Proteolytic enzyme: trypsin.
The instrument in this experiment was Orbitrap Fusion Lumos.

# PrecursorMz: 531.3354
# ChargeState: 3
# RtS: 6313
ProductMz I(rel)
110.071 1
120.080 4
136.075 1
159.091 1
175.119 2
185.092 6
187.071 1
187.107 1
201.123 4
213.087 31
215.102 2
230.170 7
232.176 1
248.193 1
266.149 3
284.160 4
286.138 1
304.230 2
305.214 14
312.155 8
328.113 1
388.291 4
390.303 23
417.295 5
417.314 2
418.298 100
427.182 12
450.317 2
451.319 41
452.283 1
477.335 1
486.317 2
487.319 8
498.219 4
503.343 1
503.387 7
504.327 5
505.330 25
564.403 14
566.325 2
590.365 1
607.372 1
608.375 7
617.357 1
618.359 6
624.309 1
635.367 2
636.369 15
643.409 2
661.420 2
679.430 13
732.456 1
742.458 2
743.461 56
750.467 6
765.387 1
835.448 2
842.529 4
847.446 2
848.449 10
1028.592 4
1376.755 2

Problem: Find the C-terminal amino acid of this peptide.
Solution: The residue is lysine (K).

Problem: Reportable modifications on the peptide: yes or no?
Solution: Yes. What should be reported: a TMTpro tag on the N-terminus and a TMTpro tag on K9.

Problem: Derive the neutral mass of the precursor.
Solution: From (m/z − 1.00728) × 3 we get 1590.984 Da.

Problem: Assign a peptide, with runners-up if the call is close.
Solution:
1. [TMTpro]-IIPDVADLK[TMTpro] (99%)

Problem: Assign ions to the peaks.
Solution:
- 185.09: internal-PD-CO
- 187.07: internal-AD
- 187.11: internal-DV-CO
- 213.09: internal-PD
- 215.10: internal-DV
- 286.14: internal-DVA
- 305.21: cleaved tag
- 312.16: internal-PDV
- 390.30: a1
- 418.30: b1
- 451.32: y1
- 498.22: internal-PDVAD
- 503.39: a2
- 564.40: y2
- 661.42: y3-H2O
- 679.43: y3
- 732.46: y4-H2O
- 743.46: b4
- 750.47: y4
- 842.53: b5
- 1028.59: b7

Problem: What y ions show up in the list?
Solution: y1, y2, y3 and y4.